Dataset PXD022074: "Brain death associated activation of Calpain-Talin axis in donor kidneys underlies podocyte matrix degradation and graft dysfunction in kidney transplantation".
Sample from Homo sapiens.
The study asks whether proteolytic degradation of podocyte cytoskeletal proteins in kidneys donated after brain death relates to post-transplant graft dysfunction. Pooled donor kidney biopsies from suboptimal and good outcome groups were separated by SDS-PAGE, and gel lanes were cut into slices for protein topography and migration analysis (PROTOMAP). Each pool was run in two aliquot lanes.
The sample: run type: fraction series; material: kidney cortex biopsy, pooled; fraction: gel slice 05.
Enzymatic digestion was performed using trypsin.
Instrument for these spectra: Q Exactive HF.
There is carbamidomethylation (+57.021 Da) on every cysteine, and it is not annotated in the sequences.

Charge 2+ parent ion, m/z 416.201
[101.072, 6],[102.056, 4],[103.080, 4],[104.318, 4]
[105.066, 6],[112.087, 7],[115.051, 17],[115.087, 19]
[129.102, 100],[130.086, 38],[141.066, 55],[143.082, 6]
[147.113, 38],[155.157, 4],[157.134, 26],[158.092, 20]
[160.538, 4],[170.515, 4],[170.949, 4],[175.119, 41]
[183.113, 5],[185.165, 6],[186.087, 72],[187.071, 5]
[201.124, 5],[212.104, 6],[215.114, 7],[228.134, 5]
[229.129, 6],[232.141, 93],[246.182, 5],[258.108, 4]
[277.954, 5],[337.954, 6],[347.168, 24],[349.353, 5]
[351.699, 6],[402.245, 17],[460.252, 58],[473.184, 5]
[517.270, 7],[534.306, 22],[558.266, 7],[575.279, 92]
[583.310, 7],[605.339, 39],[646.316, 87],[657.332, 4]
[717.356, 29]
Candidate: GGAADLDGR [firm]
Modified residues: none; Bond coverage: 7 of 8; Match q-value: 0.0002; Taxon: Homo sapiens
Interpreted peaks:
[101.072, 6] <n/a>,[102.056, 4] <n/a>,[103.080, 4] <n/a>,[104.318, 4] <n/a>
[105.066, 6] <n/a>,[112.087, 7] <imm R-NH3>,[115.051, 17] <b2>,[115.087, 19] <int AA-CO>
[129.102, 100] <n/a>,[130.086, 38] <n/a>,[141.066, 55] <n/a>,[143.082, 6] <int AA>
[147.113, 38] <n/a>,[155.157, 4] <n/a>,[157.134, 26] <n/a>,[158.092, 20] <a3>
[160.538, 4] <n/a>,[170.515, 4] <n/a>,[170.949, 4] <n/a>,[175.119, 41] <y1>
[183.113, 5] <n/a>,[185.165, 6] <n/a>,[186.087, 72] <b3>,[187.071, 5] <int AD>
[201.124, 5] <n/a>,[212.104, 6] <n/a>,[215.114, 7] <y2-NH3>,[228.134, 5] <n/a>
[229.129, 6] <n/a>,[232.141, 93] <y2>,[246.182, 5] <n/a>,[258.108, 4] <int AAD>
[277.954, 5] <n/a>,[337.954, 6] <n/a>,[347.168, 24] <y3>,[349.353, 5] <n/a>
[351.699, 6] <n/a>,[402.245, 17] <n/a>,[460.252, 58] <y4>,[473.184, 5] <n/a>
[517.270, 7] <n/a>,[534.306, 22] <n/a>,[558.266, 7] <n/a>,[575.279, 92] <y5>
[583.310, 7] <n/a>,[605.339, 39] <n/a>,[646.316, 87] <y6>,[657.332, 4] <n/a>
[717.356, 29] <y7>